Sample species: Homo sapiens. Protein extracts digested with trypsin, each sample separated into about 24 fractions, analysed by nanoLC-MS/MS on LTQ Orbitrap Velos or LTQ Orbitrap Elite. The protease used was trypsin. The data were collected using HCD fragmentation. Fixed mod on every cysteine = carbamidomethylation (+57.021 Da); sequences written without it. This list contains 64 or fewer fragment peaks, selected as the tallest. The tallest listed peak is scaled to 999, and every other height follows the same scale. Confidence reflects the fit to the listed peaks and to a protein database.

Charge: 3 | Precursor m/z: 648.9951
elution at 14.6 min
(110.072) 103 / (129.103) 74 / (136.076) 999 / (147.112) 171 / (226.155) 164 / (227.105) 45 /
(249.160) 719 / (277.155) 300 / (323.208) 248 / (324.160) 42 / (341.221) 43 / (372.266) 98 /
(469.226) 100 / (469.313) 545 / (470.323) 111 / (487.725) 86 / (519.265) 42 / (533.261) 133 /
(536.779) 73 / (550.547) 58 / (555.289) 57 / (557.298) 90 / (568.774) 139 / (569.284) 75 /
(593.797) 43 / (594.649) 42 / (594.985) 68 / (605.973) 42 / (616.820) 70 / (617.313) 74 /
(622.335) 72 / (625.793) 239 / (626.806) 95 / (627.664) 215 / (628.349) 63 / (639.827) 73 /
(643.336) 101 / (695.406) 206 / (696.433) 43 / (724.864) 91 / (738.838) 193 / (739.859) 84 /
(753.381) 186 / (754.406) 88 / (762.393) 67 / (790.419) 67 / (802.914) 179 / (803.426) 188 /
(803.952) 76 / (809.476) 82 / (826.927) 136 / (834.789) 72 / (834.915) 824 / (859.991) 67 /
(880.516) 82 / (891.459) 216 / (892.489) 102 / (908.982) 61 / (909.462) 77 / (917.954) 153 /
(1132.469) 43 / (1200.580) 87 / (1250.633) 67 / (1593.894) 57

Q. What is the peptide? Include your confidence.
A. YLYGRHM(+15.99)QANPEPPKK - almost certain, 99%

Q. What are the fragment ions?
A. 110.072 imm H; 129.103 y1-H2O; 136.076 imm Y; 147.112 y1; 226.155 internal-PK; 227.105 internal-PE; 249.160 a2; 277.155 b2; 323.208 internal-PPK; 372.266 y3; 469.226 b7++; 469.313 y4; 533.261 b8++; 568.774 b9++; 569.284 y10-H2O++; 625.793 b10++; 627.664 p-CH4SO+++; 695.406 y6; 724.864 y12++; 738.838 b12++; 753.381 y13++; 802.914 y14-CH4SO++; 834.915 y14++; 891.459 y15++

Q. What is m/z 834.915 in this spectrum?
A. m/z 834.915 represents y14++, namely the last 14 residues (YGRHMQANPEPPKK), charge 2+.

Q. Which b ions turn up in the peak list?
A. b2, b7, b8, b9, b10 and b12.

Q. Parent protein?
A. Ras suppressor protein 1 (RSU1, Q15404), residues 244 to 259.